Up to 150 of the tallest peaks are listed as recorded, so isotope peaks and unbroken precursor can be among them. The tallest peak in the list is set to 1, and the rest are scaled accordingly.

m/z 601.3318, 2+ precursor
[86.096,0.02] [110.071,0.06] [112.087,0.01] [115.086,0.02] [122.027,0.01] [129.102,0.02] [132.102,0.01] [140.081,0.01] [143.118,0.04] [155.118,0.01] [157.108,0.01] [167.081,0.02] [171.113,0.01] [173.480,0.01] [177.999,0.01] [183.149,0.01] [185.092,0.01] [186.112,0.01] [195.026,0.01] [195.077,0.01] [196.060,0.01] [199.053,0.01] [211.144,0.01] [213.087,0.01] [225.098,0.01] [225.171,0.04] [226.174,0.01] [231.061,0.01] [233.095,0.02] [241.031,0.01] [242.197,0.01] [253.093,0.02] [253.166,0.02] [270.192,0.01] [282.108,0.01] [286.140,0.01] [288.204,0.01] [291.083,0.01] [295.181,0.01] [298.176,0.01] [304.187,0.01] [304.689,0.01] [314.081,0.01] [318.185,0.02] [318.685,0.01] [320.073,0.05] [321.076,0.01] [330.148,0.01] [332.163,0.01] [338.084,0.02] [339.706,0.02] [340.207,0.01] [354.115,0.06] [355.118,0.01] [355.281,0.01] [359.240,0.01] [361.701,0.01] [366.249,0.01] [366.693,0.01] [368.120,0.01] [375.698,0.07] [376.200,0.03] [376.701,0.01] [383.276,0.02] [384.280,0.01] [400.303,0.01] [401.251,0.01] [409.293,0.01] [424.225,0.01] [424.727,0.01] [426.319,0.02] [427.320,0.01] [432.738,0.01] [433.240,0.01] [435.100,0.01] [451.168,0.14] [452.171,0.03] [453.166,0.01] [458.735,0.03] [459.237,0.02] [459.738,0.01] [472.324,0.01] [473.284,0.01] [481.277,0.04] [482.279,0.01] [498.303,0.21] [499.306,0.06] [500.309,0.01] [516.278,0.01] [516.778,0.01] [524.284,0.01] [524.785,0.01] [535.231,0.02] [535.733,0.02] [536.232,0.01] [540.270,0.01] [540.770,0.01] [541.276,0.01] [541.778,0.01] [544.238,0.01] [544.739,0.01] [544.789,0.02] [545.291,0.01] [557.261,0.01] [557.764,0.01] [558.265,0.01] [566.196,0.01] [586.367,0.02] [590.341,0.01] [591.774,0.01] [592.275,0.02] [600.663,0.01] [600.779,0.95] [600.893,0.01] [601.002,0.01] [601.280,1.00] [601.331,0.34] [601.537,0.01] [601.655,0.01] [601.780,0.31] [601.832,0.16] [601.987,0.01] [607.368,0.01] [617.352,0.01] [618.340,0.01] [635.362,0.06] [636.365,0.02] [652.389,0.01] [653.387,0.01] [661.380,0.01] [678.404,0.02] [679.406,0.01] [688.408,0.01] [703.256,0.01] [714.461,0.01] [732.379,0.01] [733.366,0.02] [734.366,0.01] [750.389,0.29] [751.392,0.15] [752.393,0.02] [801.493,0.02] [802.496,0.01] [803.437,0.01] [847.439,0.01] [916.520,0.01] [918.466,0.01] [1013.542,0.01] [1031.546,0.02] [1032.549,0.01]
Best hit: GLDDSKNIARI
P(correct): 90%
Lower-ranked matches: none close
Mods: none
Calculated mass: 1200.6463 Da
Mass error: +2.3 ppm
Share of listed intensity explained: 11%
Backbone bonds with an ion: 9 of 10
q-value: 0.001
Observed mass: 1200.649 Da
Stretches of unproven order: G1-L2
Fragment assignments: y1 at 132.102 | y2 at 288.204 | y3 at 359.240 | y4 at 472.324 | y5 at 586.367 | y6 at 714.461 | y7 at 801.493 | y7++ at 401.251 | y8 at 916.520 | y9 at 1031.546 | y9++ at 516.278 | b2 at 171.113 | b3 at 286.140 | y2-H2O at 270.192 | y9-H2O at 1013.542 | a2 at 143.118 | prec++ at 601.331 | immonium L/I at 86.096 | immonium R-NH3 at 112.087 | y9++ iso1 at 516.778 | y7 iso1 at 802.496 | y9 iso1 at 1032.549

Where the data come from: The sample originates from Homo sapiens. Experimental condition: run type: fraction series; strain: SK-N-MC expressing HLA-A*02:01; material: cells; health: Ewing sarcoma; treatment: interferon gamma; dose: 100 IU/mL; time: 24 h; extract: HLA class I peptides (bb7.2 immunoprecipitation); fraction: 6. The samples were not digested with a protease. The instrument in this experiment was Orbitrap Fusion; ions were fragmented by HCD.